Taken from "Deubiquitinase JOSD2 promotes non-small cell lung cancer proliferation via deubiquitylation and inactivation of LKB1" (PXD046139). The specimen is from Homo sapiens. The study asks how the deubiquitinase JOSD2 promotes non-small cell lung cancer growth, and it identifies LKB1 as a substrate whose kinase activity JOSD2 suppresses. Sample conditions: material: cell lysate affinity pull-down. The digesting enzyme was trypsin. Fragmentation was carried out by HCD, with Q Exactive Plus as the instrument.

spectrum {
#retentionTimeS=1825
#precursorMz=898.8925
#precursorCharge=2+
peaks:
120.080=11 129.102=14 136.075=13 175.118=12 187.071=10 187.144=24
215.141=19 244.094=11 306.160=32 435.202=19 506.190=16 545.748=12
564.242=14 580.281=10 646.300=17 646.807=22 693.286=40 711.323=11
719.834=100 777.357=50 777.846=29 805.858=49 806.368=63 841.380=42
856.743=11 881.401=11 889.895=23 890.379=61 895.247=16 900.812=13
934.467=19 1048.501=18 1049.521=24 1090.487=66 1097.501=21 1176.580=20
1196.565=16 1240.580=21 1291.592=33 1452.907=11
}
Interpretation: DAGN[Deamidated]FDQNKLEEEMR
Certainty: high
Competing matches: none
Chemical formula: C73H113N21O30S
Calculated monoisotopic mass: 1795.7683 Da
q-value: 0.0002
Species: Homo sapiens
Fragment ions:
175.118  y1+
306.160  y2+
435.202  y3+
564.242  y4+
693.286  y5+
806.368  y6+
934.467  y7+
1048.501  y8+
1176.580  y9+
1291.592  y10+
646.300  y10++
719.834  y11++
777.357  y12++
805.858  y13++
841.380  y14++
187.071  b2+
244.094  b3+
506.190  b5+
580.281  y9-NH3++
711.323  y11-NH3++
889.895  p-H2O++
890.379  p-NH3++
120.080  imm(F)
646.807  y10++ iso1